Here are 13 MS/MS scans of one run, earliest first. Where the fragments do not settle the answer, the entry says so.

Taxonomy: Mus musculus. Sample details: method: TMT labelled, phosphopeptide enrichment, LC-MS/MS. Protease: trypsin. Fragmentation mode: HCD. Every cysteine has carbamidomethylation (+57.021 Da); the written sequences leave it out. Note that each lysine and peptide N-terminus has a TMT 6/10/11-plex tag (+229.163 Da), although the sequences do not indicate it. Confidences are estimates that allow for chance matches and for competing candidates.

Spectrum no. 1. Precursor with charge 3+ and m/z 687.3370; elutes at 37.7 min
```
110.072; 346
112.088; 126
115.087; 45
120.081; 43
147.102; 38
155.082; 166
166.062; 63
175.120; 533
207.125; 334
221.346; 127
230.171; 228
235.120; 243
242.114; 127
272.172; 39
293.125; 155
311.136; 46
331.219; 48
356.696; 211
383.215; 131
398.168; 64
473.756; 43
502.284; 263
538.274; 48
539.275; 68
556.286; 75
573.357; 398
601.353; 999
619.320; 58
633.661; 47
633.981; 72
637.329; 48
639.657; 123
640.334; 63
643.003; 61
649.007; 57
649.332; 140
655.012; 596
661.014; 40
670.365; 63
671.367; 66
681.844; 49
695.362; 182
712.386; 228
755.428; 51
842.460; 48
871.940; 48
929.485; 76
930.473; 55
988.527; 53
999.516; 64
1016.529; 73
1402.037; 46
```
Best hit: TGGGVPGSSSPHPGTGS[Phospho]RR
Est. probability: 0.55
Lower-ranked matches: TGGGVPGSSSPHPGT[Phospho]GSRR, probability 0.45
Too few site-determining ions to place the modification firmly.
Assignments for the leading candidate:
* 175.12 = y1
* 331.22 = b1
* 502.28 = b4
* 601.35 = b5
* 755.43 = b7
* 842.46 = b8
* 929.49 = b9
* 1016.53 = b10
* 712.39 = y7-H3PO4
* 356.70 = y7-H3PO4++
* 473.76 = y9-H3PO4++
* 573.36 = a5
* 988.53 = a10
* 242.11 = int. PGS
* 110.07 = Imm-H
* 112.09 = Imm-R-NH3
* 230.17 = whole tag

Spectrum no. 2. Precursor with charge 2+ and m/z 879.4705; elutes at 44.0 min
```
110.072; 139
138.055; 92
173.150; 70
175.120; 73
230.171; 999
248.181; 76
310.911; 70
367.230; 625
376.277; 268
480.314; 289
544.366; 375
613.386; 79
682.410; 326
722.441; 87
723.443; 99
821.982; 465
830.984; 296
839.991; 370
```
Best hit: HLLETHSS[Phospho]PAK
Est. probability: 0.90
Assignments:
* 376.28 = y1
* 544.37 = y3
* 367.23 = b1
* 480.31 = b2
* 722.44 = b4
* 613.39 = y4-H3PO4
* 110.07 = Imm-H
* 230.17 = whole tag

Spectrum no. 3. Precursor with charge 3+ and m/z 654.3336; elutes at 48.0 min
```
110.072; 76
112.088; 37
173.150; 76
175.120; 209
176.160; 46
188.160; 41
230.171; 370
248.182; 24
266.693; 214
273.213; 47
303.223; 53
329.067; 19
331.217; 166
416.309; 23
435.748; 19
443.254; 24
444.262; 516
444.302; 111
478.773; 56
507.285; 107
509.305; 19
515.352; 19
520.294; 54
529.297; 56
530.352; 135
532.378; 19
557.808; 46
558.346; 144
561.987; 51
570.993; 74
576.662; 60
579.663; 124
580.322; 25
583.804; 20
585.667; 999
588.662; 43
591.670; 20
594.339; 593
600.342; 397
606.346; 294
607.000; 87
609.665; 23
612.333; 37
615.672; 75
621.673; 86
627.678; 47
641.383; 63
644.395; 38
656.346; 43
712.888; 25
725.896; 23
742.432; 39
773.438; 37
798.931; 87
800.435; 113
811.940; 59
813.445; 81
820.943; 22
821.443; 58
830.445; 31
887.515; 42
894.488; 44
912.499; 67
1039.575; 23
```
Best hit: TLNM[Oxidation]TTS[Phospho]PEEKR
Est. probability: 0.95
Assignments:
* 175.12 = y1
* 532.38 = y2
* 266.69 = y2++
* 887.52 = y5
* 444.26 = y5++
* 331.22 = b1
* 444.30 = b2
* 558.35 = b3
* 515.35 = y2-NH3
* 644.40 = y3-NH3
* 773.44 = y4-NH3
* 435.75 = y5-NH3++
* 478.77 = y6-H3PO4++
* 529.30 = y7-H3PO4++
* 641.38 = b4-CH4SO
* 742.43 = b5-CH4SO
* 303.22 = a1
* 416.31 = a2
* 530.35 = a3
* 621.67 = parent-H3PO4+++
* 112.09 = Imm-R-NH3
* 230.17 = whole tag

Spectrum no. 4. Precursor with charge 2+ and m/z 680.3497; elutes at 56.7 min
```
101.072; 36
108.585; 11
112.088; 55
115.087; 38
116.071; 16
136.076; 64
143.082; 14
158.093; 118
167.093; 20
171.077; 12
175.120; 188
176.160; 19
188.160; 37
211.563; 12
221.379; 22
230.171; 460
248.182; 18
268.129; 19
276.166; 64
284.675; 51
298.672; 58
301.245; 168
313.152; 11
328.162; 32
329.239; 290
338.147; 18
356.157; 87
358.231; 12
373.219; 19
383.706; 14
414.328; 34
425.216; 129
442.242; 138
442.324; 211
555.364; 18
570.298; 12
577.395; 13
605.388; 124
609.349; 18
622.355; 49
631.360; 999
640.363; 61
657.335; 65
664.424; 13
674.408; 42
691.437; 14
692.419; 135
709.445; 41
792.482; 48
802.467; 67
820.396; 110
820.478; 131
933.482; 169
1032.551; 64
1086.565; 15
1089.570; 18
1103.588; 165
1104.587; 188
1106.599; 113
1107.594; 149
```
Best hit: VIYSQPS[Phospho]TR
Est. probability: 0.95
Assignments:
* 175.12 = y1
* 276.17 = y2
* 329.24 = b1
* 442.32 = b2
* 605.39 = b3
* 692.42 = b4
* 820.48 = b5
* 158.09 = y1-NH3
* 442.24 = y4-H3PO4
* 570.30 = y5-H3PO4
* 657.34 = y6-H3PO4
* 820.40 = y7-H3PO4
* 933.48 = y8-H3PO4
* 674.41 = b4-H2O
* 802.47 = b5-H2O
* 301.25 = a1
* 414.33 = a2
* 577.40 = a3
* 664.42 = a4
* 792.48 = a5
* 631.36 = parent-H3PO4++
* 313.15 = int. SQP
* 101.07 = Imm-Q
* 112.09 = Imm-R-NH3
* 136.08 = Imm-Y
* 230.17 = whole tag

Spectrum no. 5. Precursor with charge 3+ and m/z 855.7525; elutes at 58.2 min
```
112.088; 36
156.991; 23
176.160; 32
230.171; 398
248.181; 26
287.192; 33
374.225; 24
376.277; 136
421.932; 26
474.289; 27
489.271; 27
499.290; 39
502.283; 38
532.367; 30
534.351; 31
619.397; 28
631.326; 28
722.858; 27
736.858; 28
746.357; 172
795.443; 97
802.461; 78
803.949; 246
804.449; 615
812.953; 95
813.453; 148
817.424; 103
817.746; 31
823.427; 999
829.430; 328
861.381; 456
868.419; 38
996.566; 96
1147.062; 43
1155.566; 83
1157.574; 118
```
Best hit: GSQEDDPAASQRPPS[Phospho]NSGVK
Est. probability: 0.85
Lower-ranked matches: GSQEDDPAASQRPPSNS[Phospho]GVK, probability 0.10
Too few site-determining ions to place the modification firmly.
Assignments for the leading candidate:
* 376.28 = y1
* 532.37 = y3
* 619.40 = y4
* 287.19 = b1
* 374.23 = b2
* 502.28 = b3
* 631.33 = b4
* 746.36 = b5
* 861.38 = b6
* 802.46 = y6-H3PO4
* 996.57 = y8-H3PO4
* 803.95 = y14-H3PO4++
* 474.29 = a3
* 112.09 = Imm-R-NH3
* 230.17 = whole tag

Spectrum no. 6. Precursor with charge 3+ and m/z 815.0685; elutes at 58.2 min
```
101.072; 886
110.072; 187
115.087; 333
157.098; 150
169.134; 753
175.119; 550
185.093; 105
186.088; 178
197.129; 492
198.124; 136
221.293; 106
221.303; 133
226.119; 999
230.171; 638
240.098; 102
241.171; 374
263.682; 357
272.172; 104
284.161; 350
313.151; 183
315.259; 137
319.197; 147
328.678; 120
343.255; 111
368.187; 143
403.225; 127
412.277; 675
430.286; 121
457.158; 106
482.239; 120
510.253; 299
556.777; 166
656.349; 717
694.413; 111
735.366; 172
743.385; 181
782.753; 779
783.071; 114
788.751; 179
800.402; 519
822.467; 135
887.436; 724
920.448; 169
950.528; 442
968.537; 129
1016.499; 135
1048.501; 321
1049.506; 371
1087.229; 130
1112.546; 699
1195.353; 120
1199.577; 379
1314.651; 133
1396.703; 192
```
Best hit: LS[Phospho]PQGQQPVSPQSGSPQQQR
Est. probability: 0.99
Assignments:
* 175.12 = y1
* 656.35 = y5
* 328.68 = y5++
* 743.39 = y6
* 800.40 = y7
* 887.44 = y8
* 1112.55 = y10
* 556.78 = y10++
* 1199.58 = y11
* 343.26 = b1
* 510.25 = b2
* 735.37 = b4
* 920.45 = b6
* 1048.50 = b7
* 412.28 = b2-H3PO4
* 694.41 = b5-H3PO4
* 822.47 = b6-H3PO4
* 950.53 = b7-H3PO4
* 315.26 = a1
* 157.10 = int. SP-CO
* 169.13 = int. PV-CO
* 185.09 = int. SP
* 186.09 = int. QG
* 197.13 = int. PV
* 198.12 = int. PQ-CO
* 226.12 = int. PQ
* 284.16 = int. PVS
* 313.15 = int. SPQ
* 482.24 = int. PQQQ
* 101.07 = Imm-Q
* 230.17 = whole tag
* 1049.51 = b7 iso1

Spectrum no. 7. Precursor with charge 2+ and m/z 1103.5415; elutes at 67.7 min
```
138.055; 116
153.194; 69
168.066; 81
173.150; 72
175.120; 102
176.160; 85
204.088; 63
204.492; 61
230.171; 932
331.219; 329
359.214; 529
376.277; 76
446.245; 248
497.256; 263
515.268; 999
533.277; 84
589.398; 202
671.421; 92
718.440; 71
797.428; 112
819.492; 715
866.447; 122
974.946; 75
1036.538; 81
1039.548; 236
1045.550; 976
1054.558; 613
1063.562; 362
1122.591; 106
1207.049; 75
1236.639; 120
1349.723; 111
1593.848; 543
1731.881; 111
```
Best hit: ESS[Phospho]PFINSTDTEKGR
Est. probability: 0.99
Assignments:
* 175.12 = y1
* 589.40 = y3
* 718.44 = y4
* 819.49 = y5
* 1122.59 = y8
* 1236.64 = y9
* 1349.72 = y10
* 1593.85 = y12
* 797.43 = y12++
* 359.21 = b1
* 446.25 = b2
* 515.27 = b3-H3PO4
* 331.22 = a1
* 1054.56 = parent-H3PO4++
* 230.17 = whole tag

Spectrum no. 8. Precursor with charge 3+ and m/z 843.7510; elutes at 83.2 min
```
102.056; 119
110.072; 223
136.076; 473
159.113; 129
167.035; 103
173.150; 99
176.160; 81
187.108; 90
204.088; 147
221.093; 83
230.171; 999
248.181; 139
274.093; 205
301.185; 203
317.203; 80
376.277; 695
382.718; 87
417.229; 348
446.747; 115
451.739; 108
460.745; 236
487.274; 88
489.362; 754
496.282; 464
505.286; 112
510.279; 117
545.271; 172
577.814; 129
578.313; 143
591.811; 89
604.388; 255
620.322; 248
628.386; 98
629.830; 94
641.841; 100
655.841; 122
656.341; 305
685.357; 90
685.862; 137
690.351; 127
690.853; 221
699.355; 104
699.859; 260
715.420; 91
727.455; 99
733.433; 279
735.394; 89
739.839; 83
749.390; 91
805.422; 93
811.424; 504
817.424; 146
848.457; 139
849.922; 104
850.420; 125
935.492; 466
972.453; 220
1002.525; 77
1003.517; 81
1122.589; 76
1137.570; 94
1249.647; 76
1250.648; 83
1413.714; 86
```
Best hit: SQRYS[Phospho]SVYGASVSDEDLK
Est. probability: 0.90
Lower-ranked matches: SQRYSS[Phospho]VYGASVSDEDLK, probability 0.05
Too few site-determining ions to place the modification firmly.
Assignments for the leading candidate:
* 376.28 = y1
* 489.36 = y2
* 604.39 = y3
* 733.43 = y4
* 848.46 = y5
* 935.49 = y6
* 1249.65 = y10
* 317.20 = b1
* 301.19 = b3++
* 382.72 = b4++
* 715.42 = y4-H2O
* 417.23 = b5-H3PO4++
* 460.75 = b6-H3PO4++
* 510.28 = b7-H3PO4++
* 591.81 = b8-H3PO4++
* 620.32 = b9-H3PO4++
* 655.84 = b10-H3PO4++
* 699.36 = b11-H3PO4++
* 739.84 = b11-NH3++
* 849.92 = b14-H3PO4++
* 159.11 = int. SV-CO
* 187.11 = int. SV
* 221.09 = int. YG
* 102.06 = Imm-E
* 136.08 = Imm-Y
* 230.17 = whole tag
* 850.42 = b14-H3PO4++ iso1
* 1250.65 = y10 iso1

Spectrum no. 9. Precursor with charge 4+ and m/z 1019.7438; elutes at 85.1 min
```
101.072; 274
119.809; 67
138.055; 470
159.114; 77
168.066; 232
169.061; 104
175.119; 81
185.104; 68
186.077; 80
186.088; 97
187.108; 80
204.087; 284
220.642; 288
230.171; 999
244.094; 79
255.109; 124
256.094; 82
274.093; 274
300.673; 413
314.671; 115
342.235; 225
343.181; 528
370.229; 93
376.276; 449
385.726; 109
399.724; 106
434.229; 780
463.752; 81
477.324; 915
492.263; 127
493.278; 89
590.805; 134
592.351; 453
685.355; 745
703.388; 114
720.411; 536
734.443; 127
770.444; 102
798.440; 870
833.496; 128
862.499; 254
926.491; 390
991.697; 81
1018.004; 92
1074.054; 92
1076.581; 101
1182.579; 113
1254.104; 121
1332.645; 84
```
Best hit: GM[Oxidation]PPGLQGQS[Phospho]VSSGSSEIKSDDEGDENLQDTK
Est. probability: 0.60
Lower-ranked matches: GM[Oxidation]PPGLQGQSVSSGSSEIKS[Phospho]DDEGDENLQDTK, probability 0.10; GM[Oxidation]PPGLQGQSVSSGS[Phospho]SEIKSDDEGDENLQDTK, probability 0.05; GM[Oxidation]PPGLQGQSVSSGSS[Phospho]EIKSDDEGDENLQDTK, probability 0.05
Too few site-determining ions to place the modification firmly.
Assignments for the leading candidate:
* 376.28 = y1
* 477.32 = y2
* 592.35 = y3
* 720.41 = y4
* 833.50 = y5
* 1076.58 = y7
* 434.23 = b2
* 685.36 = b5
* 798.44 = b6
* 926.49 = b7
* 703.39 = y4-NH3
* 1018.00 = y14-NH3++
* 1074.05 = y15-H2O++
* 1254.10 = y19-H2O++
* 370.23 = b2-CH4SO
* 734.44 = b6-CH4SO
* 862.50 = b7-CH4SO
* 770.44 = a6
* 159.11 = int. VS-CO
* 186.09 = int. QG
* 187.11 = int. VS
* 244.09 = int. EN
* 493.28 = int. PPGLQ
* 101.07 = Imm-Q
* 230.17 = whole tag

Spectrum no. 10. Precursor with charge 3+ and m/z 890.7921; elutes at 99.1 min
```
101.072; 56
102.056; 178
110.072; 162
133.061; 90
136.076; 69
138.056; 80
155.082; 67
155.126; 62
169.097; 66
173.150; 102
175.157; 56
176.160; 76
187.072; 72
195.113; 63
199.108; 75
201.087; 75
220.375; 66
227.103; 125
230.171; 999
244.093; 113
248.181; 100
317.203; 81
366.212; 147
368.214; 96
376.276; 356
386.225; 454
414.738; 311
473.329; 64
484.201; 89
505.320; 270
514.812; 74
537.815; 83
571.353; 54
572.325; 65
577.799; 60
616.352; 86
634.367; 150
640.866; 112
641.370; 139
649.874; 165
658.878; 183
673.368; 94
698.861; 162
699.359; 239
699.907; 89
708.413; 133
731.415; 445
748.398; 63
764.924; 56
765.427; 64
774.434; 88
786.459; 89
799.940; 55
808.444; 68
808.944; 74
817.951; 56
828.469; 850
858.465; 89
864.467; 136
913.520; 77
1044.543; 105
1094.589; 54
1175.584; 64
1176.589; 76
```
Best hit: SS[Phospho]PKSEIEVMSEPPEEK
Est. probability: 0.95
Assignments:
* 376.28 = y1
* 505.32 = y2
* 634.37 = y3
* 731.42 = y4
* 366.21 = y4++
* 828.47 = y5
* 414.74 = y5++
* 1044.54 = y7
* 1175.58 = y8
* 317.20 = b1
* 484.20 = b2
* 577.80 = b6++
* 698.86 = b8++
* 748.40 = b9++
* 616.35 = y3-H2O
* 386.23 = b2-H3PO4
* 649.87 = b8-H3PO4++
* 764.92 = b10-H3PO4++
* 808.44 = b11-H3PO4++
* 195.11 = int. PP
* 199.11 = int. EP-CO
* 227.10 = int. EP
* 913.52 = int. PKSEIE
* 102.06 = Imm-E
* 230.17 = whole tag
* 699.36 = b8++ iso1
* 765.43 = b10-H3PO4++ iso1
* 808.94 = b11-H3PO4++ iso1
* 1176.59 = y8 iso1

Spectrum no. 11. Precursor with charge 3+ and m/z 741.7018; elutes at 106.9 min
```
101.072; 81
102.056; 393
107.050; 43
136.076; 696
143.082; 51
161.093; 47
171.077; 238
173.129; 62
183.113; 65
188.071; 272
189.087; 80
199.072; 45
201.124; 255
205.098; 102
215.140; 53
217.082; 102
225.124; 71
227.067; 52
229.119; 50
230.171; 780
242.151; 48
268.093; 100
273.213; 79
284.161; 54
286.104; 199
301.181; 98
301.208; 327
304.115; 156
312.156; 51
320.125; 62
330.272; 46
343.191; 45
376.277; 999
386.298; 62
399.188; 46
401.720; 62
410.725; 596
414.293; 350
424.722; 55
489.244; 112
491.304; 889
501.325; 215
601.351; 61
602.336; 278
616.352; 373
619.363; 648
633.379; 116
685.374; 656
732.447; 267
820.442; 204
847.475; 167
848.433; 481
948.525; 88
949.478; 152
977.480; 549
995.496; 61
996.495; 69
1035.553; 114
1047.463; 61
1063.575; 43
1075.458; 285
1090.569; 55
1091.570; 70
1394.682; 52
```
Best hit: ALSDS[Phospho]YELSTDLQDK
Est. probability: 0.99
Assignments:
* 376.28 = y1
* 491.30 = y2
* 619.36 = y3
* 732.45 = y4
* 847.48 = y5
* 948.53 = y6
* 1035.55 = y7
* 301.21 = b1
* 414.29 = b2
* 501.33 = b3
* 616.35 = b4
* 1075.46 = b7
* 601.35 = y3-H2O
* 602.34 = y3-NH3
* 301.18 = y3-H2O++
* 685.37 = b5-H3PO4
* 848.43 = b6-H3PO4
* 977.48 = b7-H3PO4
* 1090.57 = b8-H3PO4
* 273.21 = a1
* 386.30 = a2
* 1047.46 = a7
* 161.09 = int. ST-CO
* 171.08 = int. ST-H2O
* 173.13 = int. LS-CO
* 183.11 = int. LS-H2O
* 189.09 = int. ST
* 199.07 = int. TD-H2O
* 201.12 = int. LS
* 217.08 = int. TD
* 229.12 = int. DL
* 242.15 = int. LQ
* 286.10 = int. STD-H2O
* 304.12 = int. STD
* 101.07 = Imm-Q
* 102.06 = Imm-E
* 136.08 = Imm-Y
* 230.17 = whole tag
* 1091.57 = b8-H3PO4 iso1

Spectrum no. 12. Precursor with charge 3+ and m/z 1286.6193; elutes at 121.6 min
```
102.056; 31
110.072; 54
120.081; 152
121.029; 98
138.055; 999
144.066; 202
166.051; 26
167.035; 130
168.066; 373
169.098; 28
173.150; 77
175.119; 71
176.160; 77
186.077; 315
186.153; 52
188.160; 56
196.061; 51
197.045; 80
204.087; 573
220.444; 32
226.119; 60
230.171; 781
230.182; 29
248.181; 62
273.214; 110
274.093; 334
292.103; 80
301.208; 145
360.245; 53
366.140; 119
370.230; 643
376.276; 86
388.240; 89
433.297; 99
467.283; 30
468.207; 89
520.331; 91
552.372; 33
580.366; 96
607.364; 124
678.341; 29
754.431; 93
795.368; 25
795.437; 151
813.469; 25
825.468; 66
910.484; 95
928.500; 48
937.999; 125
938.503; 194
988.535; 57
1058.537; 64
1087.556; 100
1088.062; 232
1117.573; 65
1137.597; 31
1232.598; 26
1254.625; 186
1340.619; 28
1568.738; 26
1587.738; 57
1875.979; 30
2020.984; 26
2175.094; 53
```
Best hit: AS[Phospho]PITNDGEDEFVPSDGLDKDEYAFSSGK
Est. probability: 0.99
Assignments:
* 376.28 = y1
* 433.30 = y2
* 520.33 = y3
* 607.36 = y4
* 754.43 = y5
* 825.47 = y6
* 988.54 = y7
* 1117.57 = y8
* 1232.60 = y9
* 795.44 = y10++
* 938.00 = y13++
* 1087.56 = y16++
* 301.21 = b1
* 468.21 = b2
* 678.34 = b4
* 370.23 = b2-H3PO4
* 467.28 = b3-H3PO4
* 580.37 = b4-H3PO4
* 910.48 = b7-H3PO4
* 1340.62 = b11-H3PO4
* 273.21 = a1
* 102.06 = Imm-E
* 120.08 = Imm-F
* 230.17 = whole tag
* 938.50 = y13++ iso1
* 1088.06 = y16++ iso1

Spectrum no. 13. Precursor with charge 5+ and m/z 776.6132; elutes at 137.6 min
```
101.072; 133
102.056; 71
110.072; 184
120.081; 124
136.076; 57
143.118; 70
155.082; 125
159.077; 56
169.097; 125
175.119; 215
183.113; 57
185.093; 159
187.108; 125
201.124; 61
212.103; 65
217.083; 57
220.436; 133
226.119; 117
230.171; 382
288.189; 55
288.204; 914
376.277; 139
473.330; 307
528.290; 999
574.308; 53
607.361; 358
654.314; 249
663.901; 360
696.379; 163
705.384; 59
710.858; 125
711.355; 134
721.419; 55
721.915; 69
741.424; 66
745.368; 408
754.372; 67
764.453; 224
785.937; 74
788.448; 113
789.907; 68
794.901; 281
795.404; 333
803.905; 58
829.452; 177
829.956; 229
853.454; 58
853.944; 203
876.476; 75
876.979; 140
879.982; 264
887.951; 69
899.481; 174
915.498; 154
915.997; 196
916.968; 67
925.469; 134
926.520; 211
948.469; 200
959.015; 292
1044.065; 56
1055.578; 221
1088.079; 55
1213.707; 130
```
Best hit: EVSSRPST[Phospho]PGLSVVSGISATSEDIPNKIEDLR
Est. probability: 0.70
Lower-ranked matches: EVSSRPS[Phospho]TPGLSVVSGISATSEDIPNKIEDLR, probability 0.25
Too few site-determining ions to place the modification firmly.
Assignments for the leading candidate:
* 175.12 = y1
* 288.20 = y2
* 1213.71 = y8
* 607.36 = y8++
* 663.90 = y9++
* 721.42 = y10++
* 785.94 = y11++
* 829.45 = y12++
* 879.98 = y13++
* 915.50 = y14++
* 959.02 = y15++
* 1044.07 = y17++
* 696.38 = y17+++
* 788.45 = b5
* 654.31 = b10++
* 710.86 = b11++
* 754.37 = b12++
* 803.91 = b13++
* 925.47 = b16++
* 1055.58 = b8-H3PO4
* 528.29 = b8-H3PO4++
* 705.38 = b12-H3PO4++
* 745.37 = b12-H2O++
* 794.90 = b13-H2O++
* 887.95 = b15-H2O++
* 876.48 = b16-H3PO4++
* 155.08 = int. PG
* 159.08 = int. SA
* 169.10 = int. VS-H2O
* 183.11 = int. LS-H2O
* 185.09 = int. PS
* 187.11 = int. VS
* 201.12 = int. LS
* 212.10 = int. PN
* 217.08 = int. SE
* 926.52 = int. PNKIED
* 102.06 = Imm-E
* 230.17 = whole tag
* 711.36 = b11++ iso1
* 721.92 = y10++ iso1
* 795.40 = b13-H2O++ iso1
* 829.96 = y12++ iso1
* 876.98 = b16-H3PO4++ iso1
* 916.00 = y14++ iso1